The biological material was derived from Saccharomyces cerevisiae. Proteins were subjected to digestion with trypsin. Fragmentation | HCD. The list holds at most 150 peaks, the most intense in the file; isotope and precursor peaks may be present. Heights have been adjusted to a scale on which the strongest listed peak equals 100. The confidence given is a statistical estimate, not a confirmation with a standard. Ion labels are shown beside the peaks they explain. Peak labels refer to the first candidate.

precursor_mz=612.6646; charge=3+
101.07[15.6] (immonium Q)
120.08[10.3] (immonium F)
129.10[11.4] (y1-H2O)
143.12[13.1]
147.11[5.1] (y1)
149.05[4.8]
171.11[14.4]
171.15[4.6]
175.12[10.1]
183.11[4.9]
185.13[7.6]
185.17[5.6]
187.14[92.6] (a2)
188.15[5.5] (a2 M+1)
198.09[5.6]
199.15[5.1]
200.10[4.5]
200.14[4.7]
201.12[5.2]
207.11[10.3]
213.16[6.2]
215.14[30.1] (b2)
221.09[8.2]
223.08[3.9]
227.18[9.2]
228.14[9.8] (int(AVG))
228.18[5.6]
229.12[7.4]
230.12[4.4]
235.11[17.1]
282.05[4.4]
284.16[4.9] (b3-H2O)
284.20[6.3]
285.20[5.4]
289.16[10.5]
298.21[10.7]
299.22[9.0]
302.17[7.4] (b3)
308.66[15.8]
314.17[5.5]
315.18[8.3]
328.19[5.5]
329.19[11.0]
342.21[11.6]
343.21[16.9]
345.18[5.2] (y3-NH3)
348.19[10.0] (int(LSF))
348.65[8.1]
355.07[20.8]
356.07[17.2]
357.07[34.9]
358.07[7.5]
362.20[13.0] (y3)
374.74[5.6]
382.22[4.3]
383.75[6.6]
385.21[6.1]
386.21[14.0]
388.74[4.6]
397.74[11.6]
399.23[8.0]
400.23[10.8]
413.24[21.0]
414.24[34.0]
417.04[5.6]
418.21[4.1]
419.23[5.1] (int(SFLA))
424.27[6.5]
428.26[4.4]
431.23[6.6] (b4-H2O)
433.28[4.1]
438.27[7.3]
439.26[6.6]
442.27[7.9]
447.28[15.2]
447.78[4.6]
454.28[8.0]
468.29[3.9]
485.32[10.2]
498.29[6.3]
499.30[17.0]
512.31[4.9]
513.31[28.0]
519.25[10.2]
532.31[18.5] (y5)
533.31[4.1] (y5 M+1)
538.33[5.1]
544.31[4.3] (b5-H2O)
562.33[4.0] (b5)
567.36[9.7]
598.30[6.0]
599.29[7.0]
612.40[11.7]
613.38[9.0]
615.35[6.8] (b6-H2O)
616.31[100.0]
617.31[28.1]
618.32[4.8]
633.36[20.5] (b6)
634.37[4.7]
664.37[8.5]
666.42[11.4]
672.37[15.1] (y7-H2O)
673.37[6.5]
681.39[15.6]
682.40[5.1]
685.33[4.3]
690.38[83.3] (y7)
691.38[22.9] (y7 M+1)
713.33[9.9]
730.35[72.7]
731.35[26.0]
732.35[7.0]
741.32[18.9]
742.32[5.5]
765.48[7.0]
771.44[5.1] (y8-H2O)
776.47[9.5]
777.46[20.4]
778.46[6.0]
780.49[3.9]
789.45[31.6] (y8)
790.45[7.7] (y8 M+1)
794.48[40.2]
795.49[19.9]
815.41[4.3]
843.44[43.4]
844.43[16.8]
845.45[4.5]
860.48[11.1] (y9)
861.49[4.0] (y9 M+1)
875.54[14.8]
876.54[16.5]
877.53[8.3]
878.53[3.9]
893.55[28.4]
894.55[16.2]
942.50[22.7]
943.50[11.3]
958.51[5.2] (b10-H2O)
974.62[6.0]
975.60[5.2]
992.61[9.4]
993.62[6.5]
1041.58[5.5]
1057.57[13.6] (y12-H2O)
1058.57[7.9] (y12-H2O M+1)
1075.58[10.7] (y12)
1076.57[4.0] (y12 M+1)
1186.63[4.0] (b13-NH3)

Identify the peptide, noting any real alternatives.
TLSFLAQGGTAVGTGLNTK
Certainty: 90%
Other contenders: none found

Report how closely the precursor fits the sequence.
Error -3.8 ppm vs. calculated m/z 612.6669.

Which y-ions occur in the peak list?
y1, y3, y5, y7, y8, y9 and y12.

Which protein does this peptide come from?
Fumarate hydratase, mitochondrial (FUM1, P08417), residues 246 to 264.

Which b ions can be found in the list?
b2, b3, b5 and b6.